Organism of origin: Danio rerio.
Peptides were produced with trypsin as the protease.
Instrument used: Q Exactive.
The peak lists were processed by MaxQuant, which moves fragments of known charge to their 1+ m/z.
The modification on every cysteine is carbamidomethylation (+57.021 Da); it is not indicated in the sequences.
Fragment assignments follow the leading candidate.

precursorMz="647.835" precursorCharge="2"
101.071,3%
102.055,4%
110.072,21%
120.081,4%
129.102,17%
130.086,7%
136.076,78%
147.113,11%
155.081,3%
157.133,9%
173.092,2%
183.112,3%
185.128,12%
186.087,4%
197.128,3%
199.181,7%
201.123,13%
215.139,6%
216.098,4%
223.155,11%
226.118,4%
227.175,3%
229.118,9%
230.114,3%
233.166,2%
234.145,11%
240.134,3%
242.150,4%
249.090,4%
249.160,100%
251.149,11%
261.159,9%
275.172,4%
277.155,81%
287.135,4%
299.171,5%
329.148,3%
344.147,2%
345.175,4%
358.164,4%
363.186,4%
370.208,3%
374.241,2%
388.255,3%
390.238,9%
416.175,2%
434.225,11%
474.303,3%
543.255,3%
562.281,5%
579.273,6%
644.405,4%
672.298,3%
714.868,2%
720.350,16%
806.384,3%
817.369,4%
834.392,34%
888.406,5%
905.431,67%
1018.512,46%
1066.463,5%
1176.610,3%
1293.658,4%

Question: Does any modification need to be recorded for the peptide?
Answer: None to report.

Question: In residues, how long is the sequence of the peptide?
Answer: A total of 12 residues.

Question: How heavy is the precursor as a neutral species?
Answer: That works out to 1293.655 Da: (m/z − 1.00728) × 2.

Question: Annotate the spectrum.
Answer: 147.11 = y1 +K, 234.15 = y2 +S, 363.19 = y3 +E, 434.23 = y4 +A, 562.28 = y5 +Q, 720.35 = y7 +AS, 834.39 = y8 +N, 905.43 = y9 +A, 1018.51 = y10 +I, 277.16 = b2 +YL, 390.24 = b3 +I, 129.10 = y1-H2O, 130.09 = y1-NH3, 345.18 = y3-H2O, 817.37 = y8-NH3, 888.41 = y9-NH3, 249.16 = a2, 157.13 = int IA-CO, 185.13 = int IA, 186.09 = int AN, 199.18 = int LI-CO, 216.10 = int SQ, 227.18 = int LI, 287.14 = int ASQ, 299.17 = int IAN, 329.15 = int QAE, 370.21 = int IANA, 416.18 = int SQAE, 101.07 = immonium Q, 102.06 = immonium E, 136.08 = immonium Y

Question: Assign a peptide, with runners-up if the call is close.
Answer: YLIANASQAESK 0.99

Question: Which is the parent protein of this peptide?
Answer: 14-3-3 protein beta/alpha-B (ywhabb, Q7T356), residues 104 to 115.